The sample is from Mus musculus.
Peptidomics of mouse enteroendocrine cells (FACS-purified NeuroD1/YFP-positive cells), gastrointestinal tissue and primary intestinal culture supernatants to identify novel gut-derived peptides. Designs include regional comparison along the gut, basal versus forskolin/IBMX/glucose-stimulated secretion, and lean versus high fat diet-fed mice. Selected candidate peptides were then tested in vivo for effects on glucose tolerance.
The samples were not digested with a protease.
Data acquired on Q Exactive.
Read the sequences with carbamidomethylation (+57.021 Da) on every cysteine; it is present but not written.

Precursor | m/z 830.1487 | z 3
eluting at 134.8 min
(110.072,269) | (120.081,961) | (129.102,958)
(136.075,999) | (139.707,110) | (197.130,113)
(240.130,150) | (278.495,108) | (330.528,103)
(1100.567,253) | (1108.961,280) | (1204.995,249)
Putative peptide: not identified